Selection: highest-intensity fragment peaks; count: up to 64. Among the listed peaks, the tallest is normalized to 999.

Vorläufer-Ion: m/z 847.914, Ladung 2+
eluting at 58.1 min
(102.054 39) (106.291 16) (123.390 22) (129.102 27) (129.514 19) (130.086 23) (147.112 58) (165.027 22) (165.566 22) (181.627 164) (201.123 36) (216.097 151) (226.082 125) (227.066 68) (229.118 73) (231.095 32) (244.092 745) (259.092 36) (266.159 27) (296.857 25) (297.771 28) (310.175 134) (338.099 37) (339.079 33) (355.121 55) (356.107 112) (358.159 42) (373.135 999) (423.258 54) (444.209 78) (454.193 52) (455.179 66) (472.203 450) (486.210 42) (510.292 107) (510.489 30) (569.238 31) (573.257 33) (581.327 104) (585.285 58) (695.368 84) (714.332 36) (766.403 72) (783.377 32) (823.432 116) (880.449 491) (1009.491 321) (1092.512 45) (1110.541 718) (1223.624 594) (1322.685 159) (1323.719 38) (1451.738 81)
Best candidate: NEEVITEGGANASLYK
Reliability: 0.99
Modified residues: none
Monoisotopic mass: 1693.8159 Da
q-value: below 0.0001
Neutral mass: 1693.813 Da
Residues whose order the peaks leave open: N1-E2
Labelled peaks:
* 102.054 = immonium E
* 129.102 = y1-18
* 130.086 = y1-17
* 147.112 = y1
* 201.123 = internal SL
* 216.097 = a2
* 226.082 = b2-18
* 227.066 = b2-17
* 229.118 = internal EV
* 231.095 = internal TE
* 244.092 = b2
* 259.092 = internal EE
* 310.175 = y2
* 355.121 = b3-18
* 356.107 = b3-17
* 358.159 = internal EEV
* 373.135 = b3
* 423.258 = y3
* 444.209 = a4
* 454.193 = b4-18
* 455.179 = b4-17
* 472.203 = b4
* 510.292 = y4
* 581.327 = y5
* 585.285 = b5
* 695.368 = y6
* 766.403 = y7
* 823.432 = y8
* 880.449 = y9
* 1009.491 = y10
* 1110.541 = y11
* 1223.624 = y12
* 1322.685 = y13
* 1451.738 = y14

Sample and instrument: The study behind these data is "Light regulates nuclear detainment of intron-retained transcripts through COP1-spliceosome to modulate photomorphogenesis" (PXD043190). Derived from Arabidopsis thaliana. Sample conditions: genotype: DCS1 overexpression (YFP tag); treatment: immunoprecipitation bait DCS1 (YFP tag). Proteolysis was carried out with trypsin. Instrument: Orbitrap Fusion (fragmentation by HCD).